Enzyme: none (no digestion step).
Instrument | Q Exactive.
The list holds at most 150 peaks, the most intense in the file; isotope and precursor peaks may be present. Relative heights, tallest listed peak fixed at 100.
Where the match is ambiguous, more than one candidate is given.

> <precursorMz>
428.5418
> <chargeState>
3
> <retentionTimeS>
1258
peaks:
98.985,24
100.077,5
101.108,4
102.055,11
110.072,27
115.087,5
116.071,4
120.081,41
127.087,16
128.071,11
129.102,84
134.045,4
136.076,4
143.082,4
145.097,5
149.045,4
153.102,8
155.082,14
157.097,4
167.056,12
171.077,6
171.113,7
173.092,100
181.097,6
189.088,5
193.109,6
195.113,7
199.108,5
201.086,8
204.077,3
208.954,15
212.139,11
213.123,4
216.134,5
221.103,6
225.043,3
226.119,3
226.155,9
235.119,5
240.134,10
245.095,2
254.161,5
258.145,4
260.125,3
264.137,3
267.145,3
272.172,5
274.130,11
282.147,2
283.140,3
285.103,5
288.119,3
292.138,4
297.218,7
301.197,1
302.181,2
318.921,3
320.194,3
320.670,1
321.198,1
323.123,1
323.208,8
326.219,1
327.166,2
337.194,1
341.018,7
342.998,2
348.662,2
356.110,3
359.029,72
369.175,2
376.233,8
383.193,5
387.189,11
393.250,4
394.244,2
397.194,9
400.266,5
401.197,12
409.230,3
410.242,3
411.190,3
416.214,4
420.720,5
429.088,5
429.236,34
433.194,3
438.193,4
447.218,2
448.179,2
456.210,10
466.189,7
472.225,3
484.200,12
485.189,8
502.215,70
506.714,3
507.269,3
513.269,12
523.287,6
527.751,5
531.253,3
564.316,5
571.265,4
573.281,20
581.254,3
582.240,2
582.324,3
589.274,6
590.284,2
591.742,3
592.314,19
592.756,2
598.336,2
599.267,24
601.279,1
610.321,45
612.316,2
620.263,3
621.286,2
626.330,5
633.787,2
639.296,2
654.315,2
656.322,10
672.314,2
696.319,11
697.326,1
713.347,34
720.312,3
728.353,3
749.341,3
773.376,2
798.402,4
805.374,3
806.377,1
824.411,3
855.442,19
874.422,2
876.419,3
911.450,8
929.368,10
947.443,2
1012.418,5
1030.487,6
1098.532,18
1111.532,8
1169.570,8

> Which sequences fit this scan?
KEEDPPKAESPG
How sure: secure, 99%
Lower-ranked matches: -

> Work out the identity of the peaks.
101.108 = a(1) | 102.055 = imm. E | 155.082 = y(2)-H2O | 173.092 = y(2) | 240.134 = b(2)-H2O | 258.145 = b(2) | 260.125 = y(3) | 288.119 = int AES | 323.208 = int PPK | 348.662 = b(6)++ | 369.175 = b(3)-H2O | 383.193 = y(8)-NH3++ | 387.189 = b(3) | 394.244 = int PPKA | 416.214 = int KAES | 484.200 = b(4)-H2O | 485.189 = b(4)-NH3 | 502.215 = b(4) | 513.269 = int PKAES | 523.287 = int PPKAE | 581.254 = b(5)-H2O | 582.240 = b(5)-NH3 | 599.267 = b(5) | 610.321 = int PPKAES | 696.319 = b(6) | 697.326 = b(6) isotope | 824.411 = b(7) | 1111.532 = b(10)

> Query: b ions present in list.
b2, b3, b4, b5, b6, b7 and b10.